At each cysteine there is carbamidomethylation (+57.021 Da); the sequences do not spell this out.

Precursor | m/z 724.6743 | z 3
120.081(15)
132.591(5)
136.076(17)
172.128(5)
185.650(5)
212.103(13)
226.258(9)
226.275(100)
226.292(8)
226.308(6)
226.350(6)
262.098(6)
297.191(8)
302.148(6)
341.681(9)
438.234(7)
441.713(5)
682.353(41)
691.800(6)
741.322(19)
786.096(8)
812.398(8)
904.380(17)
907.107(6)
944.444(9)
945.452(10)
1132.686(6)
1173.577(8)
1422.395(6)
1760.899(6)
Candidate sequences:
- VPNPEM[Oxidation]GYPGGIFDPFGFSK 90%
Theoretical neutral mass: 2171.0034 Da
Error: -1.1 ppm
Intensity explained: 43%
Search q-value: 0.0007
Precursor neutral mass: 2171.001 Da
Identified fragments: 120.08 (F immonium), 136.08 (Y immonium), 212.10 (internal-PGG), 302.15 (internal-PFG), 341.68 (y6++), 438.23 (y4), 682.35 (y6), 741.32 (b7), 904.38 (b8), 944.44 (y8), 945.45 (y8 iso1)

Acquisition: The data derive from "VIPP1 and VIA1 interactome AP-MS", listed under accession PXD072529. Species in the dataset: Synechocystis sp. PCC 6803 and Chlamydomonas reinhardtii. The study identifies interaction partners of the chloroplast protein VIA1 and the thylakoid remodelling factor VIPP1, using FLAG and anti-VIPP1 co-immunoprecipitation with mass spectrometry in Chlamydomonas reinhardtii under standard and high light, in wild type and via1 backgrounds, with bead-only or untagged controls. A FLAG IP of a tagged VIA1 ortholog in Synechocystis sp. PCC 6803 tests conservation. The sample: extract: co-immunoprecipitation eluate, in-gel trypsin digest. Protein digestion was performed with trypsin. Fragmentation used: HCD.